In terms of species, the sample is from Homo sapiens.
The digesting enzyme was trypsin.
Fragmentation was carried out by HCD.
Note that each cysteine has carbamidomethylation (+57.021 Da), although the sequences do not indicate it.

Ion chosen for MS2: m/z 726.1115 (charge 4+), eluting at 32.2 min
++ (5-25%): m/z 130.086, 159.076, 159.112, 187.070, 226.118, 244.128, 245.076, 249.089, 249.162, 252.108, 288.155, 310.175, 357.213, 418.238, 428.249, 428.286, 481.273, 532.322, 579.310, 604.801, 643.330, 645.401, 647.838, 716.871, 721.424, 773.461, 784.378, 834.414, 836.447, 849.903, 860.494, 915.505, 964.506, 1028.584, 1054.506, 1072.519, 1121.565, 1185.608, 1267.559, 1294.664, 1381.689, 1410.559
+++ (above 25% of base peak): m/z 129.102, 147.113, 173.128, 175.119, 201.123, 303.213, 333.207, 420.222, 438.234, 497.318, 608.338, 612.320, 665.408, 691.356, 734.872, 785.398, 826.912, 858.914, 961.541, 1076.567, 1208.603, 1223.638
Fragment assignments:
175.119	y1 +R
303.213	y2 +K
418.238	y3 +D
645.401	y5 +VK
773.461	y6 +Q
860.494	y7 +S
961.541	y8 +T
481.273	y8^2
1076.567	y9 +D
1223.638	y10 +F
612.320	y10^2
1294.664	y11 +A
647.838	y11^2
1381.689	y12 +S
691.356	y12^2
734.872	y13^2 +S
785.398	y14^2 +T
858.914	y15^2 +M(+15.99)
357.213	b3 +LKD
1072.519	b10
1185.608	b11 +L
826.912	y15-CH4SO^2
849.903	y15-H2O^2
1054.506	b10-H2O
159.076	SA internal
173.128	SL-CO internal
187.070	AD internal
201.123	SL internal
244.128	KD internal
249.089	M(+15.99)T internal
Top candidate: LKDLNSQADSLM(+15.99)TSSAFDTSQVKDKR (0.95)
Modifications: oxidation on M12; Chemical formula: C120H201N35O46S; Calculated monoisotopic mass: 2900.4186 Da; Precursor error: -0.6 ppm; Matched intensity: 52%; Backbone bonds with an ion: 16 of 25; From protein: Spectrin alpha chain, non-erythrocytic 1 (SPTAN1, Q13813); Residues: 1714-1739; Neutral mass: 2900.417 Da; Residues whose order the peaks leave open: L1-D3, L4-S10, V22-K23